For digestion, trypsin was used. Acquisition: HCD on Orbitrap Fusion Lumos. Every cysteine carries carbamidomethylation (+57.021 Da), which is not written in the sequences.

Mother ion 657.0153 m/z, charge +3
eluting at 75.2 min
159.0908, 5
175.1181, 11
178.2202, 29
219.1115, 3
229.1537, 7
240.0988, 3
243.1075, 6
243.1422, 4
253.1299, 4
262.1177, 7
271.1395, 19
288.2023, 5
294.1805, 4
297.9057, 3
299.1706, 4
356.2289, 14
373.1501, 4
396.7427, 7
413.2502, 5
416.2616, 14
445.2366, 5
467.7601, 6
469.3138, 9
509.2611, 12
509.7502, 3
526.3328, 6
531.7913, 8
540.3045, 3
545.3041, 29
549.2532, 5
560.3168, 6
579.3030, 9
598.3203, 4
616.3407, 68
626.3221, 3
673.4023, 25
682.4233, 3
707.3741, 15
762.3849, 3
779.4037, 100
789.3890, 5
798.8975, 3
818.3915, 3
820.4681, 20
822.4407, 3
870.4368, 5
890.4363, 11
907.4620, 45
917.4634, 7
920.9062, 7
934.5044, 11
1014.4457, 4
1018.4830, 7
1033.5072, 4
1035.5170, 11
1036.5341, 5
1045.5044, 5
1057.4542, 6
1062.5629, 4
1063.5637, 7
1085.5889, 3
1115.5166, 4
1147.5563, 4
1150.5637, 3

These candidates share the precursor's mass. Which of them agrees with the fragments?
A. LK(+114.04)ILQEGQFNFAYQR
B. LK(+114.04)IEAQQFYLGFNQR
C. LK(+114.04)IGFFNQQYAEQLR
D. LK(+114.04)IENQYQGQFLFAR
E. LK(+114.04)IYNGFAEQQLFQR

C, sequence LK(+114.04)IGFFNQQYAEQLR. b and y ions matched: 3 for A, 3 for B, 17 for C, 3 for D and 3 for E.

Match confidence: secure
What each peak is:
y1: 175.1181
y2: 288.2023
y3: 416.2616
y4: 545.3041
y5: 616.3407
y6: 779.4037
y7: 907.4620
y8: 1035.5170
b2: 356.2289
b3: 469.3138
b4: 526.3328
b5: 673.4023
b6: 820.4681
b7: 934.5044
b7^2+: 467.7601
b8: 1062.5629
b8^2+: 531.7913
y7-17: 890.4363
y8-18^2+: 509.2611
y8-17^2+: 509.7502
y13-17^2+: 798.8975
int(NQ): 243.1075
int(FN): 262.1177
int(K(+114.04)IG): 413.2502
int(K(+114.04)IGF): 560.3168